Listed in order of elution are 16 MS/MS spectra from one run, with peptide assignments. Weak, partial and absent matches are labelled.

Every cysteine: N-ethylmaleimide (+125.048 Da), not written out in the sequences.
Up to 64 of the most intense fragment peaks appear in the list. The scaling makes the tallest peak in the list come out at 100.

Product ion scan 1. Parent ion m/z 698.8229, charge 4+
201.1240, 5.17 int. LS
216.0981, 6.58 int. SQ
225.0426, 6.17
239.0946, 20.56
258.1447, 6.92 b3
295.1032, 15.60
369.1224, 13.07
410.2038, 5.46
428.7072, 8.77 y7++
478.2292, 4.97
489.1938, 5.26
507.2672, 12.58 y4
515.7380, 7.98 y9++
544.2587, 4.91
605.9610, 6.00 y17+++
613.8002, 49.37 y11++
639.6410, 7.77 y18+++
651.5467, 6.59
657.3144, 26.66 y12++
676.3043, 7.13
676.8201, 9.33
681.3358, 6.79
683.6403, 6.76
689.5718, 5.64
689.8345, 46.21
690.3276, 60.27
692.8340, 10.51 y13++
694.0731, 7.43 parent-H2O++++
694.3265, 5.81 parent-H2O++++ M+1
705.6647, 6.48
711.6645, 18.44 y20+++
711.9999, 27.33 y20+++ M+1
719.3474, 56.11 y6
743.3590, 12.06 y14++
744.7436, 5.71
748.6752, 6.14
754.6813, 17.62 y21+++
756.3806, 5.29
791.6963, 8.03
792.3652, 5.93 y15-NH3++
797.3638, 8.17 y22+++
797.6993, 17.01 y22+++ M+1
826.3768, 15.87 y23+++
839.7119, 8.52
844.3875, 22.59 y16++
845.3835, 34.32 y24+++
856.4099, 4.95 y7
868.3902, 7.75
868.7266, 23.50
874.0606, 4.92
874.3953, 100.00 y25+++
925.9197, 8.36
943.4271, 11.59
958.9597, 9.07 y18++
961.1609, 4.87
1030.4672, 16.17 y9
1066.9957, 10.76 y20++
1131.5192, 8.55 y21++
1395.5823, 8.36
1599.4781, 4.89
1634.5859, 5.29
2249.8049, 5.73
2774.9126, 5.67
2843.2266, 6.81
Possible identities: {"GLSGSQESETKSDTASPVSSHPDFNAR picked at isotope +1": "very likely", "GLSGSQ[+0.9840]ESETKSDTASPVSSHPDFNAR": "long shot"}
Mods: none; Matched intensity: 60%; Observed mass: 2791.262 Da (M+1 peak)

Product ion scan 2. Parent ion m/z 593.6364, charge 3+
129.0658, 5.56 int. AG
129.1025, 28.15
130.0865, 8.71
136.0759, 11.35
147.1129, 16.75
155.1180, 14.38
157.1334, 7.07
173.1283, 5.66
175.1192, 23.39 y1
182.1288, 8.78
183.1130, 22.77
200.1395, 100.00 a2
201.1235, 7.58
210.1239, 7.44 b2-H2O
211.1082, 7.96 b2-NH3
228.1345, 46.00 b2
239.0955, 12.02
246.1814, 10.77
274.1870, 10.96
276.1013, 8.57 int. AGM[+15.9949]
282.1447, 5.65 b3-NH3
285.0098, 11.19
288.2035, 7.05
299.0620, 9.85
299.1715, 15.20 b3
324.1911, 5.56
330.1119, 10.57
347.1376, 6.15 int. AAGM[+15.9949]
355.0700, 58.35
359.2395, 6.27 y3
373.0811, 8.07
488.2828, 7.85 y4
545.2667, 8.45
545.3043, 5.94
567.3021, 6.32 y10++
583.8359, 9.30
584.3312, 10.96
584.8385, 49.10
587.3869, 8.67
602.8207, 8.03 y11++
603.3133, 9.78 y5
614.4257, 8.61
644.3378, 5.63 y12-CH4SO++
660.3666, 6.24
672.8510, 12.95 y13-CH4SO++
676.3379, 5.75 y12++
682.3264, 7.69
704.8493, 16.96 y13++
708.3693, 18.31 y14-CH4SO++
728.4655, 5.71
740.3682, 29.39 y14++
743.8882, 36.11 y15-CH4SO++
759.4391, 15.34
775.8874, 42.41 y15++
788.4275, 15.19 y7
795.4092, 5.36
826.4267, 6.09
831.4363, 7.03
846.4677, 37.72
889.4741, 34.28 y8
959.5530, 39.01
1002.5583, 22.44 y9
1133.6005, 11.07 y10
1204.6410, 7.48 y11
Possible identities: {"NLAAGM[+15.9949]AMITGKDEIAR picked at isotope +1": "near certain"}
Mods: oxidation on M6; Matched intensity: 51%; Observed mass: 1777.887 Da (M+1 peak)

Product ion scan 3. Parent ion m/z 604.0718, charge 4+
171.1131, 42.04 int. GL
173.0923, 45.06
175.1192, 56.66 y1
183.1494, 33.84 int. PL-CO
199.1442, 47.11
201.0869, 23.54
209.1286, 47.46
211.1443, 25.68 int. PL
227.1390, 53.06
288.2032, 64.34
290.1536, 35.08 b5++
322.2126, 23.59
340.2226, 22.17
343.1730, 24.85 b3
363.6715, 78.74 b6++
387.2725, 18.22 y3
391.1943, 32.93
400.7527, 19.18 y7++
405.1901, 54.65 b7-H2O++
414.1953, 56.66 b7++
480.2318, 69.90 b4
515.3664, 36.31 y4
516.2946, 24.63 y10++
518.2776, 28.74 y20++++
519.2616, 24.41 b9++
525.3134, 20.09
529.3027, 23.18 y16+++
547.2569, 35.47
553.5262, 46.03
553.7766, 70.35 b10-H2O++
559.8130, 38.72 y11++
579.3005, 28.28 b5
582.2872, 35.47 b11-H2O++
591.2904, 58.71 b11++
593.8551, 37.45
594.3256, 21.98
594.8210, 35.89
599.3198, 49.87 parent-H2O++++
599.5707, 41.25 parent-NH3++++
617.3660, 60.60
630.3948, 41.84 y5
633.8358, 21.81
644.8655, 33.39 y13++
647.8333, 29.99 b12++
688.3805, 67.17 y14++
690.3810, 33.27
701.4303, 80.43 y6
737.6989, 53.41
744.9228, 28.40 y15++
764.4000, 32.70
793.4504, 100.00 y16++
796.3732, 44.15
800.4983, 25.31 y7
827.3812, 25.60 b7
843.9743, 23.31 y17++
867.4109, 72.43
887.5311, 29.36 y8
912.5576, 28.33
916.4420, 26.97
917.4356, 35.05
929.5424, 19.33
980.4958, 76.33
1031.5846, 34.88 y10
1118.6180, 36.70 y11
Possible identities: {"RADHVM[+15.9949]TPLSGLSGSSVADKLVR picked at isotope +1": "near certain"}
Mods: oxidation on M6; Matched intensity: 59%; Observed mass: 2412.258 Da (M+1 peak)

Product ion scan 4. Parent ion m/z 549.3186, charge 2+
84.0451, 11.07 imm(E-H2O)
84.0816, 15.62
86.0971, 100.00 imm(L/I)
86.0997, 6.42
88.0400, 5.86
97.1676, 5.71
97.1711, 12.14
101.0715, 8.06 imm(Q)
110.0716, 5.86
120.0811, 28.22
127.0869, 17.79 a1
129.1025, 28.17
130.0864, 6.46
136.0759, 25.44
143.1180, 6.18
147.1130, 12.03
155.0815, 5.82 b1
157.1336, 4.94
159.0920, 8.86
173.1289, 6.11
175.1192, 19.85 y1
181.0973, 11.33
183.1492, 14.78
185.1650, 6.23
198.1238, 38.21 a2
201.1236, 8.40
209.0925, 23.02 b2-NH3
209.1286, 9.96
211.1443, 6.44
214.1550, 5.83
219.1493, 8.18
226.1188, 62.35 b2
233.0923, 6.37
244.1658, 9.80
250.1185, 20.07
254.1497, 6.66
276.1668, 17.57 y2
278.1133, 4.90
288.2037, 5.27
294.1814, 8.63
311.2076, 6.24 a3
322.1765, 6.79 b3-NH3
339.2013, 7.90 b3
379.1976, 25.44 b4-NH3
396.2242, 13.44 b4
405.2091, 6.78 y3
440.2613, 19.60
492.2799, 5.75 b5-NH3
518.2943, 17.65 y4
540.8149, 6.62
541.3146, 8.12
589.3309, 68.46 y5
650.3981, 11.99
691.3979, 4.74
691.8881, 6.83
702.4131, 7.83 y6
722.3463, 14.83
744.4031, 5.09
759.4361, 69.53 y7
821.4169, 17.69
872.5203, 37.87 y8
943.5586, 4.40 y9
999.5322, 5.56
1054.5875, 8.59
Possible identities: {"[+26.0157]-QALGIALETR": "likely"}
Observed mass: 1096.623 Da

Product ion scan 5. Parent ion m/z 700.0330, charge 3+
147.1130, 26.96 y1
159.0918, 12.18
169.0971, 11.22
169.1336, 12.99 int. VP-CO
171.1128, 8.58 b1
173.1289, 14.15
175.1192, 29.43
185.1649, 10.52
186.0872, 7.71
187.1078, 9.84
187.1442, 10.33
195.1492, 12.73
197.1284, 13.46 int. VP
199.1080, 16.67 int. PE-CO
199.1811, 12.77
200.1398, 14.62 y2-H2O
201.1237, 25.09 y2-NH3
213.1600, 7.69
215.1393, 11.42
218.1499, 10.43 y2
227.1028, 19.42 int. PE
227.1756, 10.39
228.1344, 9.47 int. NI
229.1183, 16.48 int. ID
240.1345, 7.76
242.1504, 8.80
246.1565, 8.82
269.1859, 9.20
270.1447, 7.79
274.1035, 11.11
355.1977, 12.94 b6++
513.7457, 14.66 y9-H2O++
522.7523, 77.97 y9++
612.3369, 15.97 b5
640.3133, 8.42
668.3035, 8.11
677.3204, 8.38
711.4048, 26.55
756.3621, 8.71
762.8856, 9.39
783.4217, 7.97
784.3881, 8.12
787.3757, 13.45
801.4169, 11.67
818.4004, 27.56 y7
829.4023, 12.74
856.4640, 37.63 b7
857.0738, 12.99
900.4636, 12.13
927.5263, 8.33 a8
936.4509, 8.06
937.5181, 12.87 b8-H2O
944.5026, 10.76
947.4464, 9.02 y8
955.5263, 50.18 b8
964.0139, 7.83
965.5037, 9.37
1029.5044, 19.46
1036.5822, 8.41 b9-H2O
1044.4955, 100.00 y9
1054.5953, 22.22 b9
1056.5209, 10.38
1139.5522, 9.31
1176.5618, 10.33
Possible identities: {"[+42.0106]-KNIDVPFVVPETQNEQAK": "likely"}
Observed mass: 2097.077 Da

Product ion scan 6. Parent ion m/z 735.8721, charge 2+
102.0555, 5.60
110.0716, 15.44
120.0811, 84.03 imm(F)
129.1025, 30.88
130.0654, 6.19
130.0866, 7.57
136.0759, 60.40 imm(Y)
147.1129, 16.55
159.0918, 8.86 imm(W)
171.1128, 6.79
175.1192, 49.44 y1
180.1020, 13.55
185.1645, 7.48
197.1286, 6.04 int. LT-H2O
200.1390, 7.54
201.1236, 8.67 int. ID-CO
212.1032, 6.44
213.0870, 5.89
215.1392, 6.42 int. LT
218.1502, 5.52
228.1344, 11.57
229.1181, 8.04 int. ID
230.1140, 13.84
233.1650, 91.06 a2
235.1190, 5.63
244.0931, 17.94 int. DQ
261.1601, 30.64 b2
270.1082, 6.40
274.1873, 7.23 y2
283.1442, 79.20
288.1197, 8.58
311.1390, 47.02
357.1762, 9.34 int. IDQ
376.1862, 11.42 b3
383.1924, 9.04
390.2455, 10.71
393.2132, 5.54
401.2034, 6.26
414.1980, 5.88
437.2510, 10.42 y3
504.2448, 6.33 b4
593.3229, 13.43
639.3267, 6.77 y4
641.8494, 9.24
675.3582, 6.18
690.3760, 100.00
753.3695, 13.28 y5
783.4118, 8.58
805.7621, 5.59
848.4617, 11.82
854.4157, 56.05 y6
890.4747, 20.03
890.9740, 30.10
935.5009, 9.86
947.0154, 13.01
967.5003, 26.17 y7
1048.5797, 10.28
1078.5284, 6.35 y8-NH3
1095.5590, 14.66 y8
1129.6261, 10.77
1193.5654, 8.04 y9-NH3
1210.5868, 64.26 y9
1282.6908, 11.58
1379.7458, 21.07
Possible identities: {"FIDQLTNW[+15.9949]YVR": "very likely"}
Mods: oxidation on W8; Matched intensity: 49%; Observed mass: 1469.730 Da

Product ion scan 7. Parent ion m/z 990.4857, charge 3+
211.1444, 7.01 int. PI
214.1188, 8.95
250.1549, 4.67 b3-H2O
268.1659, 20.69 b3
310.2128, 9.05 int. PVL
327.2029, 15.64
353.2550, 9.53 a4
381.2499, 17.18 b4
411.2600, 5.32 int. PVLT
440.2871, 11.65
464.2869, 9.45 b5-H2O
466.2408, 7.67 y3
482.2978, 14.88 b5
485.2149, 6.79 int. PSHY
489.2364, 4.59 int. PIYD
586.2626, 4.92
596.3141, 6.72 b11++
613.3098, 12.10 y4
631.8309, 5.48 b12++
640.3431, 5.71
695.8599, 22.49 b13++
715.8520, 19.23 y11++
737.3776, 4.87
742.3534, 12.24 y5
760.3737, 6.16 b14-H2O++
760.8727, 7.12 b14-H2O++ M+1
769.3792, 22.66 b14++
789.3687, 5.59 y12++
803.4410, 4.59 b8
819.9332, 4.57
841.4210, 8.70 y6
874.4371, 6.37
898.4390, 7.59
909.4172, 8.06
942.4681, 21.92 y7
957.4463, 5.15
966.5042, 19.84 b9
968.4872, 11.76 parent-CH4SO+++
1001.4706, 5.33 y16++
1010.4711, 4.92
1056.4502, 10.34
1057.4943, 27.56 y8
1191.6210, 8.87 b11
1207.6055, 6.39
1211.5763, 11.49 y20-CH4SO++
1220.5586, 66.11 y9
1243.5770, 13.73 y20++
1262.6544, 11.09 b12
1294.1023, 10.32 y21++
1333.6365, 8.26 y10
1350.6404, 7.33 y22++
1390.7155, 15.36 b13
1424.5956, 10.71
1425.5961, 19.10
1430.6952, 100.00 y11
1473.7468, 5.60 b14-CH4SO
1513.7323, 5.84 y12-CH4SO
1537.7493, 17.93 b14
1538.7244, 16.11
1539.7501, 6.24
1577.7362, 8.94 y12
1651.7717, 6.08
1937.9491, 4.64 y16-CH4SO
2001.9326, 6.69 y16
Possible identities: {"APVLTPSHYPQAQM[+15.9949]PIYDTVEFYQR picked at isotope +2": "near certain"}
Mods: oxidation on M14; Matched intensity: 80%; Observed mass: 2968.435 Da (M+2 peak)

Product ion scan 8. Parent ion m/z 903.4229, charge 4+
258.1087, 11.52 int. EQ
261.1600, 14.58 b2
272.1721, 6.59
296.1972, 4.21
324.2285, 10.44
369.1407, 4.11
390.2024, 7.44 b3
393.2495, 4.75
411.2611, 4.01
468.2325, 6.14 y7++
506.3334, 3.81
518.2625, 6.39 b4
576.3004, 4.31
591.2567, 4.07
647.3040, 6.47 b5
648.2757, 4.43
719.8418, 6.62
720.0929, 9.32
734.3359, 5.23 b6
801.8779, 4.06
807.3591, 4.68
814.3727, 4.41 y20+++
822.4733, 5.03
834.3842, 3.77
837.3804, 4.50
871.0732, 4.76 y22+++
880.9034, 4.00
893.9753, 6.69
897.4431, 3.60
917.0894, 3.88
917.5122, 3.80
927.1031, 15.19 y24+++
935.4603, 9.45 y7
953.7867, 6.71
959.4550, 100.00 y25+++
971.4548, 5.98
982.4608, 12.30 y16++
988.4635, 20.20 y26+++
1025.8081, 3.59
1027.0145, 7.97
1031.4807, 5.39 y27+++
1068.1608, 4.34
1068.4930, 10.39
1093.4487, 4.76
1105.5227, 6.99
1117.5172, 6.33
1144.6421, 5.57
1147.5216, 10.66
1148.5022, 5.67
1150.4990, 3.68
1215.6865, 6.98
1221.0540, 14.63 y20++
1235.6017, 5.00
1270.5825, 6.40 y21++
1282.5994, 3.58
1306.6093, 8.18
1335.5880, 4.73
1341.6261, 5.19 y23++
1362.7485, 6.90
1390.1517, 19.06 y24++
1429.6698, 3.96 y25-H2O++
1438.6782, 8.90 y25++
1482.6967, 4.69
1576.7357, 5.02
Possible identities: {"FIEQESPPAAVFSQDFGRPTEEPDWREDTTK picked at isotope +1": "very likely"}
Mods: none; Matched intensity: 55%; Observed mass: 3609.662 Da (M+1 peak)

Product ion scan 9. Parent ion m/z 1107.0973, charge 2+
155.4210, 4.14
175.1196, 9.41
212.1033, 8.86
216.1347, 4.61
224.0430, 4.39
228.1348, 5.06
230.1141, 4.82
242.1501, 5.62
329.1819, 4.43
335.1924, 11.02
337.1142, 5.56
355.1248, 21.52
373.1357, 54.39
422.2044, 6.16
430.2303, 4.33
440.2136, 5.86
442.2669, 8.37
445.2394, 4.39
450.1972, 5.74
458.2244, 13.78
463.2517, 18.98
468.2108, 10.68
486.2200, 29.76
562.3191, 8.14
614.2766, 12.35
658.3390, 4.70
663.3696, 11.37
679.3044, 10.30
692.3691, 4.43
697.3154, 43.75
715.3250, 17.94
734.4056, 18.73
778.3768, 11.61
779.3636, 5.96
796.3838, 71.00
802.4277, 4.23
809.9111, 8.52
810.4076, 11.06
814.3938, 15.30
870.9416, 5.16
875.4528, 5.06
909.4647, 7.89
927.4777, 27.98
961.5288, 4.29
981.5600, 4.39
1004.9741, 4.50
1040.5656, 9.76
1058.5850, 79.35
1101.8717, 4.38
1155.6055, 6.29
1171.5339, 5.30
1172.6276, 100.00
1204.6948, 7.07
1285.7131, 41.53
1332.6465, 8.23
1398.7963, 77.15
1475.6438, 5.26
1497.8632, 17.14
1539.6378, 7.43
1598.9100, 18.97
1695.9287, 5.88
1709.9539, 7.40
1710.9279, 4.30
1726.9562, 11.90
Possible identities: no peptide assigned
Observed mass: 2212.180 Da

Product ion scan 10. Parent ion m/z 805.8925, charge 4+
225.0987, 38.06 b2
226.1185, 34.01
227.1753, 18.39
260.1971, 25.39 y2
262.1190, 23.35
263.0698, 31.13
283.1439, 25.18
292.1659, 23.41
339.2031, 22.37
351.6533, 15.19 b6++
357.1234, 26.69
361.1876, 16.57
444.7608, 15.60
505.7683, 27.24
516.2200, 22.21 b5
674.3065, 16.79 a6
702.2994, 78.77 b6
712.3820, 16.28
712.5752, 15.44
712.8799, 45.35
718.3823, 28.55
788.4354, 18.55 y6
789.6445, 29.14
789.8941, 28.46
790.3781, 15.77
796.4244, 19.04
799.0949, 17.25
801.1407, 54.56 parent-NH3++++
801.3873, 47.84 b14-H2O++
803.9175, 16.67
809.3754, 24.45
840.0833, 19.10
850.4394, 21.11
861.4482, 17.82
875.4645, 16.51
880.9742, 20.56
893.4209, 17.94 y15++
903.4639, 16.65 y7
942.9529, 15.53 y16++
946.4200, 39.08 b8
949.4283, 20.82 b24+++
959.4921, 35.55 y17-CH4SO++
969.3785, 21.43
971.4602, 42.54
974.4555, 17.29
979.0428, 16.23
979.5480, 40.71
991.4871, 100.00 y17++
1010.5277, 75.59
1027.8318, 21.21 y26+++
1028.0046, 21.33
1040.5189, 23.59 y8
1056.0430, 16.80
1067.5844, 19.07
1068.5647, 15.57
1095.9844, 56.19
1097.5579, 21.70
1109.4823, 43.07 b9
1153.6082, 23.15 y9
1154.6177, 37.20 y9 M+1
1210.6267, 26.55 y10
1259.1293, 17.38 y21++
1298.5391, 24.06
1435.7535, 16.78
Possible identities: {"HSGYAWPFYKPVDAEM[+15.9949]LGLHDYHDIIK picked at isotope +2": "near certain"}
Mods: oxidation on M16; Matched intensity: 43%; Observed mass: 3219.541 Da (M+2 peak)

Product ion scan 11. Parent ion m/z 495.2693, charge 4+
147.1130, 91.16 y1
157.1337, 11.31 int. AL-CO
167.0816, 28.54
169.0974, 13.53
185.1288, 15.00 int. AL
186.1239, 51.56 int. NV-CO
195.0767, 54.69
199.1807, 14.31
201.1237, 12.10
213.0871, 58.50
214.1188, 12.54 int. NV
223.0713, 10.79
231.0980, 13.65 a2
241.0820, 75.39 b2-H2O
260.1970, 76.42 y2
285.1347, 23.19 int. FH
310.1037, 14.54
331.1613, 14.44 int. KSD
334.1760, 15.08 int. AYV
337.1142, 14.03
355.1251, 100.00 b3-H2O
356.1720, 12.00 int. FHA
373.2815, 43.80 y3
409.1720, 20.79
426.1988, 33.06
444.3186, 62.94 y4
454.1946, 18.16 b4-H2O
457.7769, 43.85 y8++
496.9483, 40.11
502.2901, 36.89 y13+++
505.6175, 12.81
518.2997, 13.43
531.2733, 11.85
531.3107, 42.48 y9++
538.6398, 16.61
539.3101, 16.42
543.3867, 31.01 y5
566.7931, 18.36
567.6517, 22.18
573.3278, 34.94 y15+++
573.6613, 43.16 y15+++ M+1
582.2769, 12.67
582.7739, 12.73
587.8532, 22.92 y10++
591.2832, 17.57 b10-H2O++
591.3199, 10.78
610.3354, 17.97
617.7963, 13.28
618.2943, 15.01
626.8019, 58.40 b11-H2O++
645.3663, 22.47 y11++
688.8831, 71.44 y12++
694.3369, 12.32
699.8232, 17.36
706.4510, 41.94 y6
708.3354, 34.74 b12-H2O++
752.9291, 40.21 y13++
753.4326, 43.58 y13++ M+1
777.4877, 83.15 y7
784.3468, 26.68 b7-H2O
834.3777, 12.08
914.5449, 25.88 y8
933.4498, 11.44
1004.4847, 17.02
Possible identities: {"EENVKSDIFHAYVALLK picked at isotope +2": "near certain"}
Mods: none; Matched intensity: 70%; Observed mass: 1977.048 Da (M+2 peak)

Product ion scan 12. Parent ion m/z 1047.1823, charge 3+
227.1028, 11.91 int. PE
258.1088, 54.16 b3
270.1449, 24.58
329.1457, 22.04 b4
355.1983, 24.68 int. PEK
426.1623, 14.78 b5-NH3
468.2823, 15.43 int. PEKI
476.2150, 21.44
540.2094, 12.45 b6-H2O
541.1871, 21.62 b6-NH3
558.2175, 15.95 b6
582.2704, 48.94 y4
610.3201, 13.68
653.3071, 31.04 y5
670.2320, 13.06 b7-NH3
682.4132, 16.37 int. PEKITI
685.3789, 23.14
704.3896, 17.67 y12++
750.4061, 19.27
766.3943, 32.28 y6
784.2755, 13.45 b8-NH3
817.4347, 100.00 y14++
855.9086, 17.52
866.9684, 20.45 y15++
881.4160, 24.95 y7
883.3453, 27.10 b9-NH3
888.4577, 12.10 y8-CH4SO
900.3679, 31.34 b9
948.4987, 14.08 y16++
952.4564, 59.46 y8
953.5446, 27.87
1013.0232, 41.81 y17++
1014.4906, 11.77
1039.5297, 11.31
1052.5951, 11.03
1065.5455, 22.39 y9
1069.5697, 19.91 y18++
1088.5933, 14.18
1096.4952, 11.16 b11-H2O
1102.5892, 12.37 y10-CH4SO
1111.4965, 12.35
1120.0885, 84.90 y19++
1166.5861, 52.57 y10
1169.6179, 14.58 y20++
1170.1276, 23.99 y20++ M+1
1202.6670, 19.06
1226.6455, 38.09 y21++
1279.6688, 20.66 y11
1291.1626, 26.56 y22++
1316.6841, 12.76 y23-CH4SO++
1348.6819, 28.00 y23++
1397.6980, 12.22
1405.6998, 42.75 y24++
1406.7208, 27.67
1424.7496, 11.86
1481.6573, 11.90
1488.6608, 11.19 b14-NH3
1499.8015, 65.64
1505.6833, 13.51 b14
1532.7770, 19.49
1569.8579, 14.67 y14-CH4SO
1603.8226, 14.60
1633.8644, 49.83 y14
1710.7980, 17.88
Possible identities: {"AGEANDENVTIEYVPEKITIADLAPM[+15.9949]YR picked at isotope +1": "near certain"}
Mods: oxidation on M26; Matched intensity: 75%; Observed mass: 3138.525 Da (M+1 peak)

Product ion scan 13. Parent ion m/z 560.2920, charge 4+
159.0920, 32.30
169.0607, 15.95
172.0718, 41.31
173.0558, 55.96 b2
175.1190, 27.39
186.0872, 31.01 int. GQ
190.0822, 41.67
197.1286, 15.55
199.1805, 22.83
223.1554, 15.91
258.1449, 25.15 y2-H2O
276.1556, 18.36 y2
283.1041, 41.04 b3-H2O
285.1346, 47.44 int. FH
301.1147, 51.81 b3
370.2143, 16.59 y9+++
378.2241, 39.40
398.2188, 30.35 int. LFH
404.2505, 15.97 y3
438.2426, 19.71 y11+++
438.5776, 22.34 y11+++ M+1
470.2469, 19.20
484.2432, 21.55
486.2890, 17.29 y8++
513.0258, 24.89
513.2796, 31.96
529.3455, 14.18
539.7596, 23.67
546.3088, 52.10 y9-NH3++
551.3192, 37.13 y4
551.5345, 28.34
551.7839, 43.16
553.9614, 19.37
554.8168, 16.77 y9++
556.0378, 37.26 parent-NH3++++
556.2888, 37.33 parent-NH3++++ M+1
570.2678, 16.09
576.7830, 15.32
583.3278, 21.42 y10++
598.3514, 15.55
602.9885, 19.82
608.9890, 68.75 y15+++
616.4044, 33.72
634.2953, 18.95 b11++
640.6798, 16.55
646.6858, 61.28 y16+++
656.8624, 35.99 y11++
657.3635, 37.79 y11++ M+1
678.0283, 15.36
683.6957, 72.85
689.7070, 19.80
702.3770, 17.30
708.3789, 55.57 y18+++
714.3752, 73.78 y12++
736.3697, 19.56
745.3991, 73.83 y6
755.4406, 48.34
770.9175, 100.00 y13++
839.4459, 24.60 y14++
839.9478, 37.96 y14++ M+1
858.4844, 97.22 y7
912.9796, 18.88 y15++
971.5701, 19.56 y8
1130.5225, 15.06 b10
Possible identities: {"N[+0.9840]GQLFHIDFGHILGHFKEK": "likely", "NGQ[+0.9840]LFHIDFGHILGHFKEK": "long shot"}
Observed mass: 2237.139 Da

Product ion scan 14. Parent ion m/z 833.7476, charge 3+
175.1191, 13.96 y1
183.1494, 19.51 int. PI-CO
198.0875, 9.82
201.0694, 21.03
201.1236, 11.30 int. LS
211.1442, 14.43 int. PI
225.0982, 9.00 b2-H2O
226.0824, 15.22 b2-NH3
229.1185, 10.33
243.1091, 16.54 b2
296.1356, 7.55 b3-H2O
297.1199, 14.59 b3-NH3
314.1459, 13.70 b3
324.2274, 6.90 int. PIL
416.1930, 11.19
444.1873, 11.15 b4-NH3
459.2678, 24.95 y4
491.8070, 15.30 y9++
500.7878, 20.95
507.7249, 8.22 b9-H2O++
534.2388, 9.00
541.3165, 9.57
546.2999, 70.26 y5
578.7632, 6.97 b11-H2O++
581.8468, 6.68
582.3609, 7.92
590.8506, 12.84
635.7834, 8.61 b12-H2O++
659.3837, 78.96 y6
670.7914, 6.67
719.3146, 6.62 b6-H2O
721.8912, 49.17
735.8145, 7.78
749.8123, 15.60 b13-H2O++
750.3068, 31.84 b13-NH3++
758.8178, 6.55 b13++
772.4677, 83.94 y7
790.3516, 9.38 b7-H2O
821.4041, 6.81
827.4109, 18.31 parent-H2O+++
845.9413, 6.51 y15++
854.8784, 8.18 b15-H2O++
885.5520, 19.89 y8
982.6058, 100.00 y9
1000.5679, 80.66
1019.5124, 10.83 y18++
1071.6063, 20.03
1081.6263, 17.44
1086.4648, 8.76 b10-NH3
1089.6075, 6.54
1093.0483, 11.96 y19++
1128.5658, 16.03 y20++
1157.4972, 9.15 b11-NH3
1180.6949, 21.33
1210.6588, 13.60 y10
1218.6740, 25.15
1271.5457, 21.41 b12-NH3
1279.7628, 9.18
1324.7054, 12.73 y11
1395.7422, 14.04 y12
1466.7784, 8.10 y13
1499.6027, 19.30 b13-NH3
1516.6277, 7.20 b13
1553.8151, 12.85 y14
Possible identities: {"QNAFFEAHSAANCPILLSGLNR picked at isotope +1": "near certain"}
Mods: only the fixed ones; Matched intensity: 69%; Observed mass: 2498.221 Da (M+1 peak)

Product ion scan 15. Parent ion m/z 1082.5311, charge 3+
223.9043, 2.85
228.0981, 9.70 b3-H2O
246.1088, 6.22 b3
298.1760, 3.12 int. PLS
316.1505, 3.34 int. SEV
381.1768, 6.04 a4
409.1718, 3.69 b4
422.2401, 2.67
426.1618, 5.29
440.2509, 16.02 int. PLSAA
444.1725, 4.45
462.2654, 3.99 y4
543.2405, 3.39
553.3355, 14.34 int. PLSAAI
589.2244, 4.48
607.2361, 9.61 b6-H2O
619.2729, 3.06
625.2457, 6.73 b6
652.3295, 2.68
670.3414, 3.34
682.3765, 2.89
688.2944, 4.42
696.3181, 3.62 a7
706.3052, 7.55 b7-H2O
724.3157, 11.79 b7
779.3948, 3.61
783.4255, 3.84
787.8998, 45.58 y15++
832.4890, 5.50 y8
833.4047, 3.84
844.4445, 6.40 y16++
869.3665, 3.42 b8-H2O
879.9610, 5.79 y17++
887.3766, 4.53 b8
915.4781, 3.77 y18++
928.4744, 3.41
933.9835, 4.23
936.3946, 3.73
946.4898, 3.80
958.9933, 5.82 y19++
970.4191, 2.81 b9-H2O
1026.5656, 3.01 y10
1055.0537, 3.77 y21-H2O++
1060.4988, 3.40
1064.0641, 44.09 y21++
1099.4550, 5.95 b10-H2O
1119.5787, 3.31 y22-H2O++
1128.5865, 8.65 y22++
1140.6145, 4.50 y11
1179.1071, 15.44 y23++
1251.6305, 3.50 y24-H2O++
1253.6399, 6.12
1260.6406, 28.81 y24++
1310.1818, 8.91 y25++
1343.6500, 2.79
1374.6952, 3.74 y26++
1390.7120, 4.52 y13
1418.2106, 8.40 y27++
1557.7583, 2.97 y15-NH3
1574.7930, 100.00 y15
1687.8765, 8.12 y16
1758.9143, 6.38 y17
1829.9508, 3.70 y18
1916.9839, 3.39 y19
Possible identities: {"SSAYSEVYTEPLSAAIPSSYNGHGSLLSSLR picked at isotope +2": "near certain"}
Mods: none; Matched intensity: 85%; Observed mass: 3244.571 Da (M+2 peak)

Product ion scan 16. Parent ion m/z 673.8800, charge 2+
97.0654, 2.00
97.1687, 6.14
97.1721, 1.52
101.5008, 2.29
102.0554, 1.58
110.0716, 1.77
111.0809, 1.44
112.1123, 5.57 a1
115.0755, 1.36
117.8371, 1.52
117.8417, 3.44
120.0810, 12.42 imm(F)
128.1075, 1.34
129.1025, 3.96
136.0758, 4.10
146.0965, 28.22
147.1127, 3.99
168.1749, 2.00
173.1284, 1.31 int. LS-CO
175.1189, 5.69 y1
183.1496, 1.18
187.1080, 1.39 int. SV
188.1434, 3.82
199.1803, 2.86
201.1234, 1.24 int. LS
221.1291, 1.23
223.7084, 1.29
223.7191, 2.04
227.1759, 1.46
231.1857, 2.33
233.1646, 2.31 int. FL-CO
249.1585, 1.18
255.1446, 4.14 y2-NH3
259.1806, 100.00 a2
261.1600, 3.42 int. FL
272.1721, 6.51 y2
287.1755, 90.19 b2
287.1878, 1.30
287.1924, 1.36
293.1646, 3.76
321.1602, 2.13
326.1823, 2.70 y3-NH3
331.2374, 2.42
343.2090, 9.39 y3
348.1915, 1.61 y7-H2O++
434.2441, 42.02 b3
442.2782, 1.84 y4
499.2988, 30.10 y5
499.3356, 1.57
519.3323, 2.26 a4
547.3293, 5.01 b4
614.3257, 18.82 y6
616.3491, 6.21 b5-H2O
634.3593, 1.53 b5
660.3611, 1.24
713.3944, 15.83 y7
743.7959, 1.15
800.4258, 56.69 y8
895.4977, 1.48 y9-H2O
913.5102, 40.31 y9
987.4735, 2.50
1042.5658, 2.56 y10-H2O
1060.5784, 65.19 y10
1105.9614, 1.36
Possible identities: {"[+26.0157]-LFFLSVDGVAPR": "very likely"}
Mods: an acetaldehyde adduct on the N-terminus; Matched intensity: 84%; Observed mass: 1345.745 Da

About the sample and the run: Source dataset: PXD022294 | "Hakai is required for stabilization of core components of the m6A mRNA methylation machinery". Species sampled: Drosophila melanogaster. Recorded for this sample: strain: S2R+; material: cells; genotype: control knockdown (lacZ dsRNA). Digestion: trypsin. Acquired on Q Exactive Plus with HCD.